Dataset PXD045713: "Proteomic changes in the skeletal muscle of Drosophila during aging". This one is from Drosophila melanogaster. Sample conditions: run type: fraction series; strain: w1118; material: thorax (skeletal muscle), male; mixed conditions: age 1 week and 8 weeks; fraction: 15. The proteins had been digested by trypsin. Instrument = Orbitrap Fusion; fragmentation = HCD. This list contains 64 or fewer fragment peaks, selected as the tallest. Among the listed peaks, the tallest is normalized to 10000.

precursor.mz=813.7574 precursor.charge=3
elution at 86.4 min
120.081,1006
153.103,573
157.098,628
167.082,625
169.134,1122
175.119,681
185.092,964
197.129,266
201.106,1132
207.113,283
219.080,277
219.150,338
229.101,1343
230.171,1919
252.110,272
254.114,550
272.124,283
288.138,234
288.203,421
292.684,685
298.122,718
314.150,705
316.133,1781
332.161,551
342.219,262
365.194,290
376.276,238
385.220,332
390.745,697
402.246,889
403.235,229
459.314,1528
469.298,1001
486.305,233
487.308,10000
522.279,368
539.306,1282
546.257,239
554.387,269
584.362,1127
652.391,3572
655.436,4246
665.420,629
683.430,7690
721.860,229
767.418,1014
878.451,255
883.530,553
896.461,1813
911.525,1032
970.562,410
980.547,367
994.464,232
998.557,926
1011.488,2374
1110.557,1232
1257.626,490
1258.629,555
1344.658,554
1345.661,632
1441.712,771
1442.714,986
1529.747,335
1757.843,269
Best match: (+42.01)-SK(+229.16)PVPMSPSFVDEDLHNLR
Conf.: firm
Also possible: none found
Elemental formula: C105[13C]4H172N27[15N]O33S; Calculated mass: 2438.2467 Da; Mass error: +1.5 ppm; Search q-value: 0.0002; Species: Drosophila melanogaster; Observed mass: 2438.250 Da; Order not shown by the fragments: S1-K2
Marked peaks: 120.081 imm(F), 157.098 SP-CO internal, 167.082 SP-H2O internal, 169.134 PV-CO internal, 175.119 y1, 185.092 SP internal, 197.129 PV internal, 201.106 PM-CO internal, 219.080 MS internal, 229.101 PM internal, 230.171 whole tag, 252.110 HN internal, 254.114 SPS-H2O internal, 272.124 SPS internal, 288.203 y2, 292.684 b3^2, 298.122 PMS-H2O internal, 314.150 PSF-H2O internal, 316.133 PMS internal, 332.161 PSF internal, 342.219 b4^2, 365.194 LHN internal, 385.220 y3-NH3, 390.745 b5^2, 402.246 y3, 459.314 a2, 469.298 b2-H2O, 487.308 b2, 522.279 y4-NH3, 539.306 y4, 546.257 PSFVD internal, 554.387 K(+229.16)PV internal, 584.362 b3, 652.391 y5, 655.436 a4, 665.420 b4-H2O, 683.430 b4, 767.418 y6, 878.451 y7-H2O, 883.530 a6, 896.461 y7, 911.525 b6, 970.562 a7, 980.547 b7-H2O, 994.464 y8-NH3, 998.557 b7, 1011.488 y8, 1110.557 y9, 1257.626 y10, 1258.629 y10 M+1, 1344.658 y11, 1345.661 y11 M+1, 1441.712 y12, 1442.714 y12 M+1